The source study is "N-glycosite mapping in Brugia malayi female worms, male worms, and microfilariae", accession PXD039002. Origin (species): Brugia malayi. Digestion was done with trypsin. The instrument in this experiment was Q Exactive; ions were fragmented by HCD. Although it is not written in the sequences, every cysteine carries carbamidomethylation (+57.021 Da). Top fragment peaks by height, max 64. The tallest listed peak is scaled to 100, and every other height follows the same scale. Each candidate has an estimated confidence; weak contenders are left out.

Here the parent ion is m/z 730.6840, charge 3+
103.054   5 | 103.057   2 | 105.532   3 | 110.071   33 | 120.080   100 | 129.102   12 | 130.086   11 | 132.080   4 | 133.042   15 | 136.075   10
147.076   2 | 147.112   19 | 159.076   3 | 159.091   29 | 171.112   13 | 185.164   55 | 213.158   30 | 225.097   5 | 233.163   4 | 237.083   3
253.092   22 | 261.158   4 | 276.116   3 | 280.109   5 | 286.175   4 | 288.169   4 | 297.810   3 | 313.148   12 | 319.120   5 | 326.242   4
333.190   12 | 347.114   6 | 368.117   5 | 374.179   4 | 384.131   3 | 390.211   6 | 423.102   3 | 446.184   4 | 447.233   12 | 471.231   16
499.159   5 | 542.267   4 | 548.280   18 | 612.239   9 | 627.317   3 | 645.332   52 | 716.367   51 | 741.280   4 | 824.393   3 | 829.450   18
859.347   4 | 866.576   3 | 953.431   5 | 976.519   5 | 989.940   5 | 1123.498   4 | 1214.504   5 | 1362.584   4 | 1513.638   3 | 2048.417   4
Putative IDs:
1. VLLMDHDETCFIAPTGGWK	near certain
Chemical formula: C98H148N24O29S2; Precursor mass error: +0.7 ppm; Intensity explained: 80%; Bonds covered: 13 of 18; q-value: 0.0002; Neutral mass: 2189.030 Da; Order not fixed by the main ion series: V1-L2, M4-D7, T9-C10
Ions assigned: 120.080 (F immonium), 185.164 (a2), 645.332 (y6), 716.367 (y7), 110.071 (H immonium), 213.158 (b2), 159.091 (W immonium), 253.092 (internal-DH), 147.112 (y1), 829.450 (y8), 548.280 (y5), 133.042 (C(cam) immonium), 447.233 (y4), 333.190 (y2), 313.148 (internal-PTGG), 129.102 (y1-H2O), 130.086 (y1-NH3), 390.211 (y3), 368.117 (internal-DHD), 953.431 (b8), 225.097 (internal-DH-CO), 1214.504 (b10), 499.159 (internal-MDHD), 976.519 (y9), 326.242 (b3), 261.158 (internal-FI), 233.163 (internal-FI-CO), 627.317 (y6-H2O), 384.131 (internal-MDH), 159.076 (internal-TG), 824.393 (b7)